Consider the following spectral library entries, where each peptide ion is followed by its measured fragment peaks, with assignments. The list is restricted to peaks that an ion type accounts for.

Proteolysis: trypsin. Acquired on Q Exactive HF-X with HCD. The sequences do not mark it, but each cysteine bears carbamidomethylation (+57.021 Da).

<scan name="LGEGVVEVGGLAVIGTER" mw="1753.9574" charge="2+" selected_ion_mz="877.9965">
<MZ>171.115 171.152 175.122 187.074 199.147 228.137 242.153 244.096 270.185 300.161 327.207 329.186 341.222 343.166 357.181 428.257 438.241 456.251 462.236 555.324 575.323 674.396 684.365 745.435 858.516 915.542 972.561 1071.631 1200.676 1299.744</MZ>
<I>9 6 7 6 9 6 26 55 22 5 8 11 7 12 100 23 7 16 12 8 12 6 10 11 5 14 62 29 39 37</I>
<annotation>"b2" "int VV-CO" "y1" "int GE" "int VV" "int GGL" "int GLA" "int GEG" "int VIG" "b3" "int VGGL" "a4" "int GLAV" "int GEGV" "b4" "a5" "b5-H2O" "b5" "y4" "b6" "y5" "y6" "b7" "y7" "y8" "y9" "y10" "y11" "y12" "y13"</annotation>
</scan>
Certainty: 99%

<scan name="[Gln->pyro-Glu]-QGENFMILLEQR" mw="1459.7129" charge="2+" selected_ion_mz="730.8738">
<MZ>102.057 120.083 175.122 199.184 215.143 226.086 227.179 243.138 244.096 286.153 298.107 303.182 384.157 394.141 395.126 412.152 432.227 531.227 541.211 542.194 545.312 559.222 658.398 673.238 690.265 771.482 803.350 902.526 1049.594</MZ>
<I>3 10 10 3 2 3 4 2 3 3 4 20 6 5 3 23 21 9 3 3 29 100 59 3 16 39 4 37 8</I>
<annotation>"imm. E" "imm. F" "y1" "int IL-CO" "int LE-CO" "int EN-H2O" "int IL" "int LE" "int EN" "y2-NH3" "b3" "y2" "a4" "b4-H2O" "b4-NH3" "b4" "y3" "a5" "b5-H2O" "b5-NH3" "y4" "b5" "y5" "b6-NH3" "b6" "y6" "b7" "y7" "y8"</annotation>
</scan>
Certainty: 99%